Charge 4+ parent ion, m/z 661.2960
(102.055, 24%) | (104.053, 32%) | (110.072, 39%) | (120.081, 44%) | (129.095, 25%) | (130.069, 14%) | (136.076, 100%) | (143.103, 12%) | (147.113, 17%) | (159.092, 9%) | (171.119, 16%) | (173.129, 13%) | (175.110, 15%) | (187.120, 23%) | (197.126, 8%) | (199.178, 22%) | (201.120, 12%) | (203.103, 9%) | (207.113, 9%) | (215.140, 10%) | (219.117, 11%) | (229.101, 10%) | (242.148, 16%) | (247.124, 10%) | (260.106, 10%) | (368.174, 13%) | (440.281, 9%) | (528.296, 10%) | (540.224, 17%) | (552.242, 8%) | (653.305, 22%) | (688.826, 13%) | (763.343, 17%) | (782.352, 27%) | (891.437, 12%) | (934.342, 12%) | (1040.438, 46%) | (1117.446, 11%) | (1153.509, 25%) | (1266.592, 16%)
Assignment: MVHN[Deamidated]GIEYGDMQLIC[Methylthio]EAYHLMK
Estimated probability: 95%
Modified residues: deamidation on N4 and methylthio (MMTS) blocking on C15; Elemental formula: C114H176N28O34S5; Theoretical neutral mass: 2641.1507 Da; Precursor mass error: +1.6 ppm; Matched intensity: 61%; Bond coverage: 11 of 21
Annotated peaks:
y1	147.113
y4	528.296
y7	891.437
y8	1040.438
y9	1153.509
y10	1266.592
y12++	763.343
b3	368.174
b5	540.224
b6	653.305
b7	782.352
b10	1117.446
y11-H2O++	688.826
int. QL	242.148
int. MQ	260.106
immonium E	102.055
immonium M	104.053
immonium H	110.072
immonium Y	136.076

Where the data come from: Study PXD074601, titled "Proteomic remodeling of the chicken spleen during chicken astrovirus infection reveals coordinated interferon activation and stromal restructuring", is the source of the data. Organism(s): Gallus gallus. Conditions of this sample: strain: specific-pathogen-free White Leghorn; material: spleen; time: 4 days post-infection. Digest: trypsin. Analysis was carried out on Q Exactive.